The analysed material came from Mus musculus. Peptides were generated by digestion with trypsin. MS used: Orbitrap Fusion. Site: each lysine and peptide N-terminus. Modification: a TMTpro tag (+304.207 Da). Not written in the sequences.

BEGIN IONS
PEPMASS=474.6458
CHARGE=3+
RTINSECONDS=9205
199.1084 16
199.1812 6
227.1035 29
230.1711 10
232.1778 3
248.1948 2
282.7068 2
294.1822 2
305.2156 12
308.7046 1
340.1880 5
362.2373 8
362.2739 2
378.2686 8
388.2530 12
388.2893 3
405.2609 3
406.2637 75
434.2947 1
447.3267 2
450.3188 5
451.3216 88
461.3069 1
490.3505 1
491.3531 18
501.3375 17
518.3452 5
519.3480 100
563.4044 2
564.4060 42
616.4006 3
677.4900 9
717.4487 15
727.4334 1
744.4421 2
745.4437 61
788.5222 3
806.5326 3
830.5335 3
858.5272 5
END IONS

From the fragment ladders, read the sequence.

Precursor (3+) at m/z 474.6458: neutral mass 1420.916 Da.

In the y series, reading runs from the C-terminus and begins at water plus a proton (19.018):
y1 451.3216: +432.3038 = K(+304.21)
y2 564.4060: +113.0844 = L/I
y3 677.4900: +113.0840 = L/I
y4 806.5326: +129.0426 = E
The gap from the last y ion to the whole peptide (MH+) is 615.39, which corresponds to an unresolved gap

For the b series, read from the N-terminus and start from a proton (1.007):
b1 406.2637: +405.2564 = T with the terminal +304.21
b2 519.3480: +113.0843 = L/I
b3 616.4006: +97.0526 = P
b4 745.4437: +129.0431 = E
b5 858.5272: +113.0835 = L/I
Step from the last b ion to MH+ less water: 545.39 = a gap, perhaps K(+304.21) + L/I

Matched peptide: TIPELLK. Calculated mass: 1420.915 Da. These steps cannot tell L from I.

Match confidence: very high
Fragment matches: internal-PE-CO (199.1084) | internal-PE (227.1035) | y2++ (282.7068) | intact tag (305.2156) | internal-IPE (340.1880) | a1 (378.2686) | b1 (406.2637) | y1-NH3 (434.2947) | y1 (451.3216) | a2 (491.3531) | b2-H2O (501.3375) | b2 (519.3480) | y2 (564.4060) | b3 (616.4006) | y3 (677.4900) | a4 (717.4487) | b4-H2O (727.4334) | b4 (745.4437) | y4-H2O (788.5222) | y4 (806.5326) | a5 (830.5335) | b5 (858.5272)